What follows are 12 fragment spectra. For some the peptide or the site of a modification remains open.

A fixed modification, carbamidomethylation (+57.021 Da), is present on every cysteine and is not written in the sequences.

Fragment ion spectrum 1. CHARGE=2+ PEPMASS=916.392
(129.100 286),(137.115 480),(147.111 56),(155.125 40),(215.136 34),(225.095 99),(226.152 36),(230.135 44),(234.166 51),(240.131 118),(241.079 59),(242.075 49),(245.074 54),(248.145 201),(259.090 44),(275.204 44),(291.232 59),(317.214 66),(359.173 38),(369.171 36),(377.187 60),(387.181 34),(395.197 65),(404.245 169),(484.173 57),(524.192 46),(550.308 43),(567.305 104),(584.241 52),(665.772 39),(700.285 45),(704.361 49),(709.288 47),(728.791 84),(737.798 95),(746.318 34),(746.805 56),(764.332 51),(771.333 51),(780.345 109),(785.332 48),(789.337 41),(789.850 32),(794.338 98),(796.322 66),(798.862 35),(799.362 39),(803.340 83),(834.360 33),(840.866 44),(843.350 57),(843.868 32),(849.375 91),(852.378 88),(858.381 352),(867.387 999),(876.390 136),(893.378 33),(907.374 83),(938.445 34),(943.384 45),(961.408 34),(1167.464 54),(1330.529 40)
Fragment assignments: 129.100 -> y1-H2O; 147.111 -> y1; 225.095 -> b2; 317.214 -> y3; 404.245 -> y4; 484.173 -> b5; 567.305 -> y5; 584.241 -> b11-H3PO4++; 665.772 -> b12-H3PO4++; 704.361 -> y6; 709.288 -> b7-H2O; 737.798 -> b14-H3PO4++; 794.338 -> b15-H3PO4++; 796.322 -> b8-H3PO4; 798.862 -> y15-H3PO4++; 799.362 -> y15-H3PO4++ 13C; 867.387 -> parent-H3PO4++; 907.374 -> parent-H2O++; 943.384 -> b9-H3PO4; 1167.464 -> b11-H3PO4; 1330.529 -> b12-H3PO4
What it could be: {"HSGSDRSS[+79.9663]FSHYSGLK": "45%", "HSGSDRSSFS[+79.9663]HYSGLK": "35%", "HSGSDRS[+79.9663]SFSHYSGLK": "15%"}
The doubt is over which residue is modified.

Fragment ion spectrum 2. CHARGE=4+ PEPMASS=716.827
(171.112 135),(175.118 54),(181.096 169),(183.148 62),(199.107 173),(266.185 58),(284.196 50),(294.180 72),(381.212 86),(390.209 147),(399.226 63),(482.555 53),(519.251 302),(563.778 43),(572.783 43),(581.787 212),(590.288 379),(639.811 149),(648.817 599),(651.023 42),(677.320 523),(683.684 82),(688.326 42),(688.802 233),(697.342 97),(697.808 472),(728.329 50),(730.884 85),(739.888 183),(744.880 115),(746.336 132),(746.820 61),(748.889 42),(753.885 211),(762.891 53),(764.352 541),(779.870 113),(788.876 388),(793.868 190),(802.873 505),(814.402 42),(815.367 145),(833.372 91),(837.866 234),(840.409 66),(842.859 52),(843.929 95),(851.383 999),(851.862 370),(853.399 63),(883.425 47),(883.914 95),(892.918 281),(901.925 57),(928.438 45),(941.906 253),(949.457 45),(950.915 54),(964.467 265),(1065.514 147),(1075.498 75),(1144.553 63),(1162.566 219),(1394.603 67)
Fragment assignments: 171.112 -> int(TP-CO); 175.118 -> y1; 181.096 -> int(TP-H2O); 199.107 -> int(TP); 390.209 -> y3; 399.226 -> int(PTIS); 519.251 -> y4; 563.778 -> b10-H3PO4++; 572.783 -> y11-H2O++; 581.787 -> y11++; 590.288 -> y5; 677.320 -> y6; 697.808 -> b12-H3PO4++; 746.336 -> y7-H2O; 764.352 -> y7; 802.873 -> b14-H3PO4++; 814.402 -> b7; 833.372 -> y8-H2O; 842.859 -> b14-H2O++; 851.383 -> y8; 851.862 -> b14++; 883.425 -> b8-H3PO4; 901.925 -> b16-H3PO4++; 941.906 -> b16-H2O++; 950.915 -> b16++; 964.467 -> y9; 1065.514 -> y10; 1144.553 -> y11-H2O; 1162.566 -> y11; 1394.603 -> b12-H3PO4
What it could be: {"LREQGTES[+79.9663]RSS[+79.9663]TPLPTISSSAENTR": "25%", "LREQGTES[+79.9663]RSST[+79.9663]PLPTISSSAENTR": "25%", "LREQGTESRS[+79.9663]ST[+79.9663]PLPTISSSAENTR": "15%", "LREQGTESRS[+79.9663]S[+79.9663]TPLPTISSSAENTR": "15%"}
The doubt is over which residue is modified.

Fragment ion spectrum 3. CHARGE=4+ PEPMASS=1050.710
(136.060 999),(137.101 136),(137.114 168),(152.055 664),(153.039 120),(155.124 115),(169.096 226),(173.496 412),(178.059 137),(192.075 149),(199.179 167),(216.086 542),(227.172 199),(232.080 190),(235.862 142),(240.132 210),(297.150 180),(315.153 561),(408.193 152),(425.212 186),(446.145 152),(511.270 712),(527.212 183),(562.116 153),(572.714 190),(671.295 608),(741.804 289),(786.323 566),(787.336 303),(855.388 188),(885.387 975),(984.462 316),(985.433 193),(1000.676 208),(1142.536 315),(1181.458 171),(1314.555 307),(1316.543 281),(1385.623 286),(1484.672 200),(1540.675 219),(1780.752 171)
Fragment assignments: no assignments
What it could be: no confident match

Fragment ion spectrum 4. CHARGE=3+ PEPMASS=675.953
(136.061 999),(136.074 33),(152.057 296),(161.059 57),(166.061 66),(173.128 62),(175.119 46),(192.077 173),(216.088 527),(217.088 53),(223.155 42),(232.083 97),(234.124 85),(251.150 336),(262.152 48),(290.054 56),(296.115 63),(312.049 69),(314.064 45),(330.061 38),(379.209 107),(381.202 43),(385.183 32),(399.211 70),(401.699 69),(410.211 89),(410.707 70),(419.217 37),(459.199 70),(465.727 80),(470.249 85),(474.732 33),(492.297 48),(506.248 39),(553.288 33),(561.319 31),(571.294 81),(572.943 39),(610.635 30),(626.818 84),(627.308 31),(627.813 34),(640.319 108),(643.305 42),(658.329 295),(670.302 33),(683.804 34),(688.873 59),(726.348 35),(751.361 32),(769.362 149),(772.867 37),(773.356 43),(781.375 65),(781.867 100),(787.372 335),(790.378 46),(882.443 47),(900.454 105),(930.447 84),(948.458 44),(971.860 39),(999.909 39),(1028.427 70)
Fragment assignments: 175.119 -> y1; 223.155 -> a2; 251.150 -> b2; 262.152 -> y2; 379.209 -> b3; 381.202 -> y3-H2O; 385.183 -> y7-H2O++; 399.211 -> y3; 470.249 -> y4; 492.297 -> b4; 506.248 -> y9-NH3++; 553.288 -> y5-H2O; 561.319 -> b5-H3PO4; 571.294 -> y5; 640.319 -> y6-H2O; 658.329 -> y6; 769.362 -> y7-H2O; 787.372 -> y7; 882.443 -> y8-H2O; 900.454 -> y8; 1028.427 -> b9-H3PO4
What it could be: {"LHQLS[+79.9663]GS[+79.9663]DQLESTAHSR": "70%", "LHQLS[+79.9663]GSDQLES[+79.9663]TAHSR": "15%", "LHQLSGS[+79.9663]DQLES[+79.9663]TAHSR": "10%"}
The doubt is over which residue is modified.

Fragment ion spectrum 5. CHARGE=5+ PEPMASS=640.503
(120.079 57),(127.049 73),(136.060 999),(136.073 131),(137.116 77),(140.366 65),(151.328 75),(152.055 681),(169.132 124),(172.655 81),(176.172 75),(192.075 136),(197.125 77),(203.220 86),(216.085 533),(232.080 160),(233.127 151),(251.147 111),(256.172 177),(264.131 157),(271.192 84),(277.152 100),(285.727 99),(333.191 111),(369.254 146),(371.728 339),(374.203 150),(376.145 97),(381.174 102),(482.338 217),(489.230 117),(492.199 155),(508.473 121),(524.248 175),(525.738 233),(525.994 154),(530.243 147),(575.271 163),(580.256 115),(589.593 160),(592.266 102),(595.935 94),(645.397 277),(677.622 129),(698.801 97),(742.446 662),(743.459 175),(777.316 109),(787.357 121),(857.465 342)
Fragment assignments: no assignments
What it could be: no confident match

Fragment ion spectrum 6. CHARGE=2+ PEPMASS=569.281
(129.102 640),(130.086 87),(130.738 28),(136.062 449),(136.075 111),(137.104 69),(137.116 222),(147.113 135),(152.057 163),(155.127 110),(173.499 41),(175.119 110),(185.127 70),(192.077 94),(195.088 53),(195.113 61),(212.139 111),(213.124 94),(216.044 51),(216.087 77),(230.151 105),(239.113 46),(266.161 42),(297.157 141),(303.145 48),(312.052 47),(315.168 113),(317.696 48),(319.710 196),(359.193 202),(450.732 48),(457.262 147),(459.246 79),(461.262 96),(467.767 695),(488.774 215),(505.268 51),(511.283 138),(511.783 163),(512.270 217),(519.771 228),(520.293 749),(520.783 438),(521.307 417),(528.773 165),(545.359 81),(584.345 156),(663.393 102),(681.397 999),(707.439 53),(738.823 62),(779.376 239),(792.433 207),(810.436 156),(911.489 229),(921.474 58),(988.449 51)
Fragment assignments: 129.102 -> y1-H2O; 130.086 -> y1-NH3; 147.113 -> y1; 212.139 -> b2-H2O; 213.124 -> b2-NH3; 230.151 -> b2; 297.157 -> b6-NH3++; 359.193 -> b3; 520.293 -> parent-H3PO4++; 584.345 -> y6-H3PO4; 681.397 -> y7-H3PO4; 779.376 -> y7; 792.433 -> b8-H3PO4; 810.436 -> y8-H3PO4; 911.489 -> y9-H3PO4
What it could be: {"KTEPPGS[+79.9663]ITK": "70%", "KTEPPGSIT[+79.9663]K": "30%"}
The doubt is over which residue is modified.

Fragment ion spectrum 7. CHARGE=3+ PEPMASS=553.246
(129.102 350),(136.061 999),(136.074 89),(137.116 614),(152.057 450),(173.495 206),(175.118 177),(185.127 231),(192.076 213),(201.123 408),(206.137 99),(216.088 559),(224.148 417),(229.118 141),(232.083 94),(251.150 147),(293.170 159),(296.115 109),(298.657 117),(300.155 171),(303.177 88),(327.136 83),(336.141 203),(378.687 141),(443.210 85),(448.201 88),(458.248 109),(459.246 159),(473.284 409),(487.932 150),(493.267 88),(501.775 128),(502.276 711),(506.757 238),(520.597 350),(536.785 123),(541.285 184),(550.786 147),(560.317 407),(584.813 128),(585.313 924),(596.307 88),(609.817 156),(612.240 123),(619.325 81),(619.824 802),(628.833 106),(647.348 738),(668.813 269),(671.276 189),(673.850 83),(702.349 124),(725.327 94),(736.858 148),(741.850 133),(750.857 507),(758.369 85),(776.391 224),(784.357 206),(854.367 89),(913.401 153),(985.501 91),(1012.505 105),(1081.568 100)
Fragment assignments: 175.118 -> y1; 303.177 -> y2; 336.141 -> b7-H3PO4++; 473.284 -> y4; 560.317 -> y5; 647.348 -> y6; 671.276 -> b7-H3PO4; 702.349 -> y13++; 736.858 -> y14-H3PO4++; 776.391 -> y7; 784.357 -> b8-H3PO4; 913.401 -> b9-H3PO4
What it could be: {"SS[+79.9663]GGREDLESSGLQR": "75%", "S[+79.9663]SGGREDLESSGLQR": "25%"}
The doubt is over which residue is modified.

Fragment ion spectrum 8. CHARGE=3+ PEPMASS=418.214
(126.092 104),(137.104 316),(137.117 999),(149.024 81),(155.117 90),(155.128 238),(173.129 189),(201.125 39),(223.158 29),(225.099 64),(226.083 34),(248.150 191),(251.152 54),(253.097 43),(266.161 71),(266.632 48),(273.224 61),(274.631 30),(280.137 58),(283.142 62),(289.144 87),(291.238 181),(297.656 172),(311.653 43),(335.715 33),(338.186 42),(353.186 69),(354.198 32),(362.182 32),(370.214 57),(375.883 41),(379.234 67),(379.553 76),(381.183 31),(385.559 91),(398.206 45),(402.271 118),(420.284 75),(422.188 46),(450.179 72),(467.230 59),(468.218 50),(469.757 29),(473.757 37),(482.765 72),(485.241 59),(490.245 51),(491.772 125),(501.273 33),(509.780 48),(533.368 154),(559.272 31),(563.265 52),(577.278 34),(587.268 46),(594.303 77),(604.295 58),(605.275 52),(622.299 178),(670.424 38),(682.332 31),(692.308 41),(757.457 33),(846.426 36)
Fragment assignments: 137.117 -> y1-H2O; 155.128 -> y1; 253.097 -> a2; 273.224 -> y2-H2O; 291.238 -> y2; 311.653 -> b6-H3PO4++; 335.715 -> y5++; 338.186 -> int(SHL); 379.234 -> y6++; 385.559 -> parent-H3PO4+++; 398.206 -> b4-H3PO4; 402.271 -> y3-H2O; 420.284 -> y3; 467.230 -> int(SHLE); 485.241 -> b5-H3PO4; 533.368 -> y4; 622.299 -> b6-H3PO4; 670.424 -> y5; 757.457 -> y6
What it could be: {"S[+79.9663]LTNSHLEK[+8.0142]K[+8.0142]": "55%", "SLT[+79.9663]NSHLEK[+8.0142]K[+8.0142]": "40%"}
The doubt is over which residue is modified.

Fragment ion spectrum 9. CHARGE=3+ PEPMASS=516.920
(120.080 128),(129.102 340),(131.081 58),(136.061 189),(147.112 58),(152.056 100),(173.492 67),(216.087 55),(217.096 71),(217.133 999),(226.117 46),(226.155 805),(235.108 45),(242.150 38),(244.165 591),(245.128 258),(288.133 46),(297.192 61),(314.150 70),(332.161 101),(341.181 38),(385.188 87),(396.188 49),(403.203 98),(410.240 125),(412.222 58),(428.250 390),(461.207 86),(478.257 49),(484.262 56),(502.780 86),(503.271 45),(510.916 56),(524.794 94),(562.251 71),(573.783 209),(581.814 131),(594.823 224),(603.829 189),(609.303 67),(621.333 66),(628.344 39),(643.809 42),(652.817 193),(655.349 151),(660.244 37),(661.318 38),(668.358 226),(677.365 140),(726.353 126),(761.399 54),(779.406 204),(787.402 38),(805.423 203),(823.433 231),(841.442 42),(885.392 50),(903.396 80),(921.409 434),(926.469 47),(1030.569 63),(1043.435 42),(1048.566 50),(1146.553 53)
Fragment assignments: 120.080 -> F immonium; 129.102 -> y1-H2O; 147.112 -> y1; 217.096 -> int(FS-H2O); 217.133 -> a2; 226.117 -> int(PQ); 226.155 -> y2-H2O; 235.108 -> int(FS); 244.165 -> y2; 245.128 -> b2; 297.192 -> int(APK); 314.150 -> b3-H2O; 332.161 -> b3; 385.188 -> b4-H2O; 403.203 -> b4; 410.240 -> y4-H2O; 412.222 -> y8-H3PO4++; 428.250 -> y4; 461.207 -> y8++; 484.262 -> parent-H3PO4+++; 510.916 -> parent-H2O+++; 524.794 -> y10-H3PO4++; 573.783 -> y10++; 603.829 -> y12-H3PO4++; 609.303 -> y11++; 628.344 -> b6; 643.809 -> y12-H2O++; 652.817 -> y12++; 677.365 -> y13-H3PO4++; 726.353 -> y13++; 823.433 -> y8-H3PO4; 903.396 -> y8-H2O; 921.409 -> y8; 1146.553 -> y10
What it could be: {"PFSAPKPQTS[+79.9663]PSPK": "80%", "PFSAPKPQT[+79.9663]SPSPK": "15%"}
The doubt is over which residue is modified.

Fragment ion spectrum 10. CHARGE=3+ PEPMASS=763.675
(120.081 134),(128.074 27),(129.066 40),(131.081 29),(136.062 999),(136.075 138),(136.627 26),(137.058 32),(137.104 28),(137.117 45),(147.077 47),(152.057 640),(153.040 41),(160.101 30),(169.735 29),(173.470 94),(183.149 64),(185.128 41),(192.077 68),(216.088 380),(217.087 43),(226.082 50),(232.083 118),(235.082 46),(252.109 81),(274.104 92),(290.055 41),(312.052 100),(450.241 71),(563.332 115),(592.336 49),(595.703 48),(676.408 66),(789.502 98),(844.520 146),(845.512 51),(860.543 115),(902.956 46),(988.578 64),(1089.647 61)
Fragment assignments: no assignments
What it could be: unassigned

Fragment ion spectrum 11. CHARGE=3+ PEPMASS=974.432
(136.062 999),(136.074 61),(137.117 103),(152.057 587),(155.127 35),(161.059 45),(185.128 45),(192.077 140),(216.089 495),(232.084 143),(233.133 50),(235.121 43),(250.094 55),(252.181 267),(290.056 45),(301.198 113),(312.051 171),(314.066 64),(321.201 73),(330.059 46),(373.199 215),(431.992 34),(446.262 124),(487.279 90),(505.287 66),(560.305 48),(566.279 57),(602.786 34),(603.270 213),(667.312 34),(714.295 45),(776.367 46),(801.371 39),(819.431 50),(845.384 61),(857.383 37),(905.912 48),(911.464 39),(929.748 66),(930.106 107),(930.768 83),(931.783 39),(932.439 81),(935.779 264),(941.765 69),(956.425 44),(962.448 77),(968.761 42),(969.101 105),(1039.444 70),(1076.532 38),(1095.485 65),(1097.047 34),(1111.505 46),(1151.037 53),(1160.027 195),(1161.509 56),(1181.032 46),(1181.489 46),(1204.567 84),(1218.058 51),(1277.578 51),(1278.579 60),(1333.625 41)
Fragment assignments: 137.117 -> y1-H2O; 155.127 -> y1; 252.181 -> y2; 321.201 -> y3-H3PO4; 446.262 -> b4; 505.287 -> y5-H3PO4; 560.305 -> b5; 602.786 -> b11++; 603.270 -> y5; 667.312 -> b12++; 714.295 -> y6-H2O; 776.367 -> b7; 845.384 -> y7; 905.912 -> b16++; 941.765 -> parent-H3PO4+++; 956.425 -> y8-H2O; 962.448 -> b9; 968.761 -> parent-NH3+++; 969.101 -> parent-NH3+++ 13C; 1095.485 -> b19++; 1111.505 -> y9; 1151.037 -> b20-H2O++; 1160.027 -> b20++; 1181.489 -> y20++; 1204.567 -> b11; 1333.625 -> b12
What it could be: {"K[+8.0142]TAHNSEADLEESFNEHELEPSS[+79.9663]PK[+8.0142]": "90%", "K[+8.0142]TAHNSEADLEESFNEHELEPS[+79.9663]SPK[+8.0142]": "5%"}
The doubt is over which residue is modified.
Modifications: a heavy SILAC label on K1, phosphorylation on S23 and a heavy SILAC label on K25
Matched intensity: 30%

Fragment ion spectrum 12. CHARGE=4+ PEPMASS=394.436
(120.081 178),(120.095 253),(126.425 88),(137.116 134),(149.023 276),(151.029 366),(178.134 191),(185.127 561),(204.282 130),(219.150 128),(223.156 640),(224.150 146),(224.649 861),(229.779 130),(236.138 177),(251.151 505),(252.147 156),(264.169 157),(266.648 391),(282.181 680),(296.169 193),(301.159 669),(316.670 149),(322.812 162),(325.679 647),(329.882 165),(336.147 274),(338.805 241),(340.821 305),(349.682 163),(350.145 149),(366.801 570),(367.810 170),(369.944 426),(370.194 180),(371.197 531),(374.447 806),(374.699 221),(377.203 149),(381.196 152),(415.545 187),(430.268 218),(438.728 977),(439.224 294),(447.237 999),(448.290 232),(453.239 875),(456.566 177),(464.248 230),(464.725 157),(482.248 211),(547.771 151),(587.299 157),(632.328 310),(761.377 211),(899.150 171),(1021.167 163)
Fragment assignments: 185.127 -> y1; 223.156 -> a2; 224.649 -> y3++; 251.151 -> b2; 264.169 -> y2-H2O; 266.648 -> b4++; 282.181 -> y2; 301.159 -> b5-H3PO4++; 316.670 -> y5-H2O++; 325.679 -> y5++; 349.682 -> b6-H3PO4++; 350.145 -> b5++; 369.944 -> parent-H3PO4++++; 370.194 -> parent-H3PO4++++ 13C; 381.196 -> y6-H2O++; 438.728 -> y7++; 439.224 -> y7++ 13C; 448.290 -> y3; 761.377 -> y6-H2O
What it could be: {"HLDR[+10.0083]S[+79.9663]PESDR[+10.0083]PR[+10.0083]": "99%"}
Modifications: a heavy SILAC label on R4, phosphorylation on S5, a heavy SILAC label on R10 and a heavy SILAC label on R12
Matched intensity: 44%

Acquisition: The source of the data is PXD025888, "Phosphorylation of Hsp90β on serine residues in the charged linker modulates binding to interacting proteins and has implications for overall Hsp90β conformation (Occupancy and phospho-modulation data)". The sample was obtained from Homo sapiens. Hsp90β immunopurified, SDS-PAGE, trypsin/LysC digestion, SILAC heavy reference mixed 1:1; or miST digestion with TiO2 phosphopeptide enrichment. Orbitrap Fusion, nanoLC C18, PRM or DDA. Note that the instrument was Orbitrap Fusion.